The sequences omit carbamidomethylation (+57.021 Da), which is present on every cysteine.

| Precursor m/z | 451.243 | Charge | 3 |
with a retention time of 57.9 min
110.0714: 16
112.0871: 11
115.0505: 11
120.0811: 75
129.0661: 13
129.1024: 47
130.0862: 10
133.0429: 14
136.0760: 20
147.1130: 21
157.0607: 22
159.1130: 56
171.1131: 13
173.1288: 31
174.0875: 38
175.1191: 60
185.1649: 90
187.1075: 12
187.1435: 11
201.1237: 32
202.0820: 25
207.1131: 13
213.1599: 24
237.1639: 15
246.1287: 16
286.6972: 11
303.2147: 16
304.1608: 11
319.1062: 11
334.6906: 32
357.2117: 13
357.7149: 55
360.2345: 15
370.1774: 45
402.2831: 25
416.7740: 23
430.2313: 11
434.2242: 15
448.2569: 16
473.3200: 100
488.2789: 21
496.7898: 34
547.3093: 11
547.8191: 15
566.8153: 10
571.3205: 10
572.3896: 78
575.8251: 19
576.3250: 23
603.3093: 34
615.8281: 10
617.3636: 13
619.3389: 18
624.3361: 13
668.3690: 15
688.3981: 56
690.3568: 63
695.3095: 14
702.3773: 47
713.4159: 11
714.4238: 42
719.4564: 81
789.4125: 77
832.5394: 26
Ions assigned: 175.12 -> y1 +R, 303.21 -> y2 +K, 402.28 -> y3 +V, 473.32 -> y4 +A, 237.16 -> y4²⁺, 572.39 -> y5 +V, 286.70 -> y5²⁺, 719.46 -> y6 +F, 360.23 -> y6²⁺, 832.54 -> y7 +L, 416.77 -> y7²⁺, 496.79 -> y8²⁺ +C, 547.31 -> y9²⁺ +T, 575.83 -> y10²⁺ +G, 619.34 -> y11²⁺ +S, 202.08 -> b2 +NS, 488.28 -> y8-NH3²⁺, 566.82 -> y10-H2O²⁺, 174.09 -> a2, 319.11 -> internal GTC, 112.09 -> imm(R-NH3), 120.08 -> imm(F), 133.04 -> imm(C(cam)), 576.33 -> y10²⁺ M+1
Hits:
  NSGTCLFVAVKR, probability 99%
Elemental formula: C58H98N18O17S
Calculated mass: 1350.7078 Da
Intensity explained: 41%
Cleavages seen: 11 of 11
Observed mass: 1350.707 Da

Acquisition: In terms of species, the sample is from Homo sapiens. The sample: material: cultured breast cancer cells. The peptides result from digestion with trypsin. Tandem mass spectra were obtained by HCD.